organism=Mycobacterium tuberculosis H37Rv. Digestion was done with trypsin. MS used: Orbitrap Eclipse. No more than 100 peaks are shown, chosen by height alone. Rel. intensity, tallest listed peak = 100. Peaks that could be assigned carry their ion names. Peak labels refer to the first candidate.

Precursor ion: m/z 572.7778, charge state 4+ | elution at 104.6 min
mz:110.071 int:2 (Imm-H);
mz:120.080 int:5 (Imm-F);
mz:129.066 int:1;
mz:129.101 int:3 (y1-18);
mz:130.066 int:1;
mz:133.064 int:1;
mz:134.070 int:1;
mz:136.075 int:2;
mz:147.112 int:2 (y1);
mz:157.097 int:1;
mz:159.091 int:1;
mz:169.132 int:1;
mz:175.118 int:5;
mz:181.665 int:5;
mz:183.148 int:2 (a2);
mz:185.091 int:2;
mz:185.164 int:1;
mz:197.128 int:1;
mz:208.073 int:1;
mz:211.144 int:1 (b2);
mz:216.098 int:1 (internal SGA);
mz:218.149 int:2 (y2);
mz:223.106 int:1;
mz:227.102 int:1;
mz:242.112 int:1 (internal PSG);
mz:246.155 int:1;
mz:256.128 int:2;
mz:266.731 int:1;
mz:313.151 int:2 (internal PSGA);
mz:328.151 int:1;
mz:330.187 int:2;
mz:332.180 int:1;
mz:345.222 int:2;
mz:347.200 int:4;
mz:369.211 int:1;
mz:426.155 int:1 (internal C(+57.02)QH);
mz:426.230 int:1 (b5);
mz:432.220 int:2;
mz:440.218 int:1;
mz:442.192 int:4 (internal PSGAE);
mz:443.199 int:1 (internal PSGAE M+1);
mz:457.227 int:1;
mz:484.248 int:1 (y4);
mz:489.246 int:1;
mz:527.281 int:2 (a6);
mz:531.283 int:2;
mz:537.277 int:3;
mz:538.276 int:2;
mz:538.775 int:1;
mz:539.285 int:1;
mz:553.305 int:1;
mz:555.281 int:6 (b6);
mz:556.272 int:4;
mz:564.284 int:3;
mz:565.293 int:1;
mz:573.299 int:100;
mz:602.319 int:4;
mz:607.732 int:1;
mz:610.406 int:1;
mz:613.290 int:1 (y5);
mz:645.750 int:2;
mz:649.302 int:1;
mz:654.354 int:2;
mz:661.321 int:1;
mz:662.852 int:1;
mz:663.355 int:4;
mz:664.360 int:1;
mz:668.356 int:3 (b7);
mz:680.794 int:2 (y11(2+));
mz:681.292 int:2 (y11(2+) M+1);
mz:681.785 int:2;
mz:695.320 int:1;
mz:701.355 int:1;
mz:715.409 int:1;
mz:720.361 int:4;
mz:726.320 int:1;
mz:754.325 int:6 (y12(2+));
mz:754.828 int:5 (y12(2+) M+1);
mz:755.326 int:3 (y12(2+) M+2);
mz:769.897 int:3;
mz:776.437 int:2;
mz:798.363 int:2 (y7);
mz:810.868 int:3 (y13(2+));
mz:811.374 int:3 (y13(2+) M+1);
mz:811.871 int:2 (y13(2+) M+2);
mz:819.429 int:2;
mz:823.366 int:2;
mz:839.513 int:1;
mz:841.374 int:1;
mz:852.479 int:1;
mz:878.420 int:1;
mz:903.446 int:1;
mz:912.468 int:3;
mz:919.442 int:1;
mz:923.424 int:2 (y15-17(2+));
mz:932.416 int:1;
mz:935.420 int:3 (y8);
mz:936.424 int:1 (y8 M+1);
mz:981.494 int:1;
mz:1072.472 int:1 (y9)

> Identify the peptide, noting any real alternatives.
LPSGAELLFC(+57.02)QHHANEHEAK [0.99]
Probable second peptide in the scan: VPSAIWVVDTNKEHIAVGEAR, charge 4, m/z 573.56; its peaks: y1 175.12, b2 197.13, y2 246.16, y4 432.22, y5 531.28, y6 602.32, b6 654.35, y7 715.41